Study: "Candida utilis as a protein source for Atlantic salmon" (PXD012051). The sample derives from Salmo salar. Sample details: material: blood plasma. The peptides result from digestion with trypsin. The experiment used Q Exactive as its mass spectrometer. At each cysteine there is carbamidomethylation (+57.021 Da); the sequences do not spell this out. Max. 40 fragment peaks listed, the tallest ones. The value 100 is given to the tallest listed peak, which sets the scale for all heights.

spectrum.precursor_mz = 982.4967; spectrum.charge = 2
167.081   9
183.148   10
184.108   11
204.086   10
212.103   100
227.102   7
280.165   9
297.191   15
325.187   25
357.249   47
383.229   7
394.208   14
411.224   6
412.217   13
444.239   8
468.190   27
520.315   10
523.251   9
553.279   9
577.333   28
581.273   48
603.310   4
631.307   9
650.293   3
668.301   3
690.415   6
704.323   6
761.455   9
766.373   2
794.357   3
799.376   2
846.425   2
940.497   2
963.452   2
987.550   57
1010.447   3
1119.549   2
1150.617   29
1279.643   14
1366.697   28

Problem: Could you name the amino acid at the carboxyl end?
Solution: Lysine [K].

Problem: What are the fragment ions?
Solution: internal PN-CO = 184.11 | internal PN = 212.10 | internal PE = 227.10 | internal IPN = 325.19 | y3 = 357.25 | internal PEAI = 411.22 | internal PNLS = 412.22 | b4-NH3 = 468.19 | y4 = 520.32 | y5 = 577.33 | b5-NH3 = 581.27 | internal PEAIGY = 631.31 | b6-NH3 = 668.30 | y6 = 690.42 | internal PNLSEY = 704.32 | y7 = 761.46 | y9 = 987.55 | y10 = 1150.62 | y11 = 1279.64 | y12 = 1366.70

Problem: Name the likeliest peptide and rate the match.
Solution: CIPNLSEYPEAIGYPIK
Probability: 99%

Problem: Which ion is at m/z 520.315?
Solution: At m/z 520.315 the ion is y4, which denotes the last 4 residues (YPIK), charge 1+.

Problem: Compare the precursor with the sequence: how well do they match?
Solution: The m/z calculates to 982.4953, so the error is +1.4 ppm.